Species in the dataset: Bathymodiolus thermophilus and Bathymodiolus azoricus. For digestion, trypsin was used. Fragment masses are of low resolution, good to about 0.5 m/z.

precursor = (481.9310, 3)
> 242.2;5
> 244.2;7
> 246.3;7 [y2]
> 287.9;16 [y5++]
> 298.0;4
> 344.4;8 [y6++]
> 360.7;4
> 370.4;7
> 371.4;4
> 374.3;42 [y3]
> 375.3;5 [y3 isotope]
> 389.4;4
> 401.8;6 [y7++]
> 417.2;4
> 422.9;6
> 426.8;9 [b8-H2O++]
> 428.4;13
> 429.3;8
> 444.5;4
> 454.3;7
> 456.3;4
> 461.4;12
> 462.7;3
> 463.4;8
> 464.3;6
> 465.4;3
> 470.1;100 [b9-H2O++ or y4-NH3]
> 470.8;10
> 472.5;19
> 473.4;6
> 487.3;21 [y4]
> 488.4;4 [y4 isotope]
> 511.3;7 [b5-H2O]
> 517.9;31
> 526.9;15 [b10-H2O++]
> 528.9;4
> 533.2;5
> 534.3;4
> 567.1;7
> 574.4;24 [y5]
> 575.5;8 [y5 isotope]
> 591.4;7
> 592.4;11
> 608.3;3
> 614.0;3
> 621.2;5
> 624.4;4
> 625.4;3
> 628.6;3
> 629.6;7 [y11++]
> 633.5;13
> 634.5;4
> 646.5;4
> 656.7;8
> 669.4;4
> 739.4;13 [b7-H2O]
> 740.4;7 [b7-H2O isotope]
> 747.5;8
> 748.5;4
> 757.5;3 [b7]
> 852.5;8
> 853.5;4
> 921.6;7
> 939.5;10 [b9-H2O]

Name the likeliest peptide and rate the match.
EGDKVIDLSIQAR 99%

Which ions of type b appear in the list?
b7.

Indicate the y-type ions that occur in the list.
y2, y3, y4, y5, y6, y7 and y11.

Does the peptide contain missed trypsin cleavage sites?
1, namely after K4.

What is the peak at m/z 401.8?
It is y7++ at m/z 401.8: the last 7 residues (DLSIQAR), charge 2+.